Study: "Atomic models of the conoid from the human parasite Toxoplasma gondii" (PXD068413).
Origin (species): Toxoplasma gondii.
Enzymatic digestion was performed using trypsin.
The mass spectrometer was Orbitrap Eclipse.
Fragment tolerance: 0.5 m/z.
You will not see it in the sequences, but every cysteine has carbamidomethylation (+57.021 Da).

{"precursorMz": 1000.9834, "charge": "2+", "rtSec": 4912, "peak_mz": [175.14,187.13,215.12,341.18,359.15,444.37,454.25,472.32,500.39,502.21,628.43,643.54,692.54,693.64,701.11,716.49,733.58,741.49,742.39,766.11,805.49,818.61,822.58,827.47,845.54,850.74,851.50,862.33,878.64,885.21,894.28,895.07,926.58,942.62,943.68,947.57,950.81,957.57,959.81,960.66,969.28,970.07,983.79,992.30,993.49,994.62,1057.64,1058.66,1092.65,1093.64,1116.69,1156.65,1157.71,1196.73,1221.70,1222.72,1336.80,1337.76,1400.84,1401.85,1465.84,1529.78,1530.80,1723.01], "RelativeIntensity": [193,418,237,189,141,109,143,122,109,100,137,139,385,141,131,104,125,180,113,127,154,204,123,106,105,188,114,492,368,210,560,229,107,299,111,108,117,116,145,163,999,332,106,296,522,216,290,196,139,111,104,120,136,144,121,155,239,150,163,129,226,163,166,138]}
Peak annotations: 175.14 is y1, 187.13 is a2, 215.12 is b2, 341.18 is b4-H2O, 359.15 is b4, 444.37 is a5, 454.25 is b5-H2O, 472.32 is b5, 643.54 is y10(2+), 692.54 is y5, 693.64 is y5 M+1, 701.11 is y11(2+), 716.49 is b7, 805.49 is y6, 827.47 is b8-H2O, 845.54 is b8, 850.74 is y14(2+), 894.28 is y15(2+), 926.58 is b9-H2O, 942.62 is y7, 943.68 is y7 M+1, 950.81 is y16(2+), 992.30 is precursor-H2O(2+), 1057.64 is y8, 1058.66 is y8 M+1, 1156.65 is y9, 1196.73 is b11, 1400.84 is y11, 1401.85 is y11 M+1, 1529.78 is y12, 1530.80 is y12 M+1
ID: TLSGLEDEVDHLQEM[Oxidation]LR - 99%
Formula: C83H137N23O32S; Theoretical neutral mass: 1999.9521 Da; Precursor mass error: +0.1 ppm; Backbone bonds with an ion: 13 of 16; Protein's organism: Toxoplasma gondii